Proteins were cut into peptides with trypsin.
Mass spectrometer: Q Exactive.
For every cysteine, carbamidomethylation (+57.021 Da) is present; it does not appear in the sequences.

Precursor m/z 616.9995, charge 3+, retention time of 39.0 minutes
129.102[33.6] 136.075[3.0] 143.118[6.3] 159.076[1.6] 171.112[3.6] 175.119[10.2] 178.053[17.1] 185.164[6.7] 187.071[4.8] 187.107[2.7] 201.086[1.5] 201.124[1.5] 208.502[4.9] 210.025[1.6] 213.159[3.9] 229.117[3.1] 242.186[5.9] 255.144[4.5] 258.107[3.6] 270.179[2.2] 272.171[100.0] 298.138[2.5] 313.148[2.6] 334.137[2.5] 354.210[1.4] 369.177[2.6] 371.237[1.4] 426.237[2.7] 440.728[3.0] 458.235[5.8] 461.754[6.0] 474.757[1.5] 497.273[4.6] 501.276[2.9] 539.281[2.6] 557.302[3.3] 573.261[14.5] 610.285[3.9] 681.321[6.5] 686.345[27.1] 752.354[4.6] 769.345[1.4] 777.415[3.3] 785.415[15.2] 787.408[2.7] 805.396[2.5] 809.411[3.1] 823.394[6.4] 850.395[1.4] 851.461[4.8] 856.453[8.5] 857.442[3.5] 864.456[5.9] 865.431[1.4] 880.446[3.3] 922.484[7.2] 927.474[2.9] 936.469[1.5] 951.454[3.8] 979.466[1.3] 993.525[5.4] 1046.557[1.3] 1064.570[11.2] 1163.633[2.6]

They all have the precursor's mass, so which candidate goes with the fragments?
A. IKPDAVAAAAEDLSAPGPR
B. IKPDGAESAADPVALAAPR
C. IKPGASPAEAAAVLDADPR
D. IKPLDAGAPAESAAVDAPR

Option C.

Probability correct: 98%
Fragment annotation:
- int. AV-28, 143.118
- int. AS, 159.076
- int. AV, 171.112
- y1, 175.119
- int. VL-28, 185.164
- int. DA, 187.071
- int. AE, 201.086
- int. LD-28, 201.124
- int. VL, 213.159
- int. LD, 229.117
- b2, 242.186
- y2-17, 255.144
- y2, 272.171
- int. PAE, 298.138
- int. PGAS, 313.148
- int. KPGA, 354.210
- int. PAEA, 369.177
- b9^2+, 426.237
- y4, 458.235
- b10^2+, 461.754
- b11^2+, 497.273
- y5, 573.261
- y6, 686.345
- y7, 785.415
- b9, 851.461
- y8, 856.453
- b10, 922.484
- y9, 927.474
- b11, 993.525
- b12-18, 1046.557
- b12, 1064.570
- b13, 1163.633